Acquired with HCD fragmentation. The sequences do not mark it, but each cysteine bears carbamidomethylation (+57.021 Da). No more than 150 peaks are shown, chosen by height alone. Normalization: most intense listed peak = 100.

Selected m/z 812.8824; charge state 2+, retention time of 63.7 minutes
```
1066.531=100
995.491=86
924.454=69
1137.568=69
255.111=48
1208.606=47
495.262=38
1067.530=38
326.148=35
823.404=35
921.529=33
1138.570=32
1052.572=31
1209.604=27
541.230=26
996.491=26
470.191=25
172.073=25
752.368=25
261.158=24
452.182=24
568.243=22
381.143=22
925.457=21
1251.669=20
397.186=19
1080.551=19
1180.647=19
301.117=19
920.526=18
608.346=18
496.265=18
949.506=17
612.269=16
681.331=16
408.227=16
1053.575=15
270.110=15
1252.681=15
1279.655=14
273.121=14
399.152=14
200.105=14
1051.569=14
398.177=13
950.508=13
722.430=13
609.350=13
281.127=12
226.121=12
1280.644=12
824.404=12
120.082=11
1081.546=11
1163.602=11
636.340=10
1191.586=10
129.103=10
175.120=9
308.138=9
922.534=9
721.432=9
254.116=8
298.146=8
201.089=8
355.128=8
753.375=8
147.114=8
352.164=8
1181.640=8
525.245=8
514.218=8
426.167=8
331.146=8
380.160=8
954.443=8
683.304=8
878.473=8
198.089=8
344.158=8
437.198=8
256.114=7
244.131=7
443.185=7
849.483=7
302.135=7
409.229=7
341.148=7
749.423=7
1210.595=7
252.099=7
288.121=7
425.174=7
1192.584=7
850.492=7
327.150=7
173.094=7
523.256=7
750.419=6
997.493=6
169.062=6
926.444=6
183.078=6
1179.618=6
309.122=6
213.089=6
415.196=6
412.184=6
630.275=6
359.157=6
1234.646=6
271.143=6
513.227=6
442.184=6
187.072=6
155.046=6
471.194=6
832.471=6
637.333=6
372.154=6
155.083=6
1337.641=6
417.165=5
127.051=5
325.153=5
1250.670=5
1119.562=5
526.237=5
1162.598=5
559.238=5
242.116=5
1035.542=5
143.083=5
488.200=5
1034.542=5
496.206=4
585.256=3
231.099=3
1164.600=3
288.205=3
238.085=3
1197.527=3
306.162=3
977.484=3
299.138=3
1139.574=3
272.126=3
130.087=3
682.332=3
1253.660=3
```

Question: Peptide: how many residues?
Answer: A total of 16 residues.

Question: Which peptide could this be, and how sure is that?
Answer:
1) EGTEAAAATAAIMMMR, probability 0.99

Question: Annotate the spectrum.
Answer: 143.083: AA internal | 155.083: AT-18 internal | 169.062: b_2-18 | 173.094: AT internal | 175.120: y_1 | 183.078: EA-18 internal | 187.072: b_2 | 201.089: EA internal | 213.089: TE-18 internal | 226.121: AAT-18 internal | 231.099: TE internal | 244.131: AAT internal | 254.116: EAA-18 internal | 270.110: b_3-18 | 272.126: EAA internal | 288.121: b_3 | 302.135: TEA internal | 306.162: y_2 | 359.157: GTEA internal | 399.152: b_4-18 | 417.165: b_4 | 470.191: b_5-18 | 471.194: b_5-18 13C | 488.200: b_5 | 541.230: b_6-18 | 559.238: b_6 | 568.243: y_4 | 612.269: b_7-18 | 630.275: b_7 | 681.331: y_5 | 682.332: y_5 13C | 683.304: b_8-18 | 752.368: y_6 | 753.375: y_6 13C | 823.404: y_7 | 824.404: y_7 13C | 924.454: y_8 | 925.457: y_8 13C | 977.484: y_9-18 | 995.491: y_9 | 996.491: y_9 13C | 997.493: y_9 13C2 | 1066.531: y_10 | 1067.530: y_10 13C | 1119.562: y_11-18 | 1137.568: y_11 | 1138.570: y_11 13C | 1139.574: y_11 13C2 | 1191.586: y_12-17 | 1192.584: y_12-17 13C | 1208.606: y_12 | 1209.604: y_12 13C | 1337.641: y_13

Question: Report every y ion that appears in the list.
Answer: y1, y2, y4, y5, y6, y7, y8, y9, y10, y11, y12 and y13.

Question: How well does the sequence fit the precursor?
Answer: The expected m/z is 812.8782, making the error +5.1 ppm.

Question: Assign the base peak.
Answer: Ion y_10 is the peak at m/z 1066.531: the last 10 residues (AATAAIMMMR), charge 1+.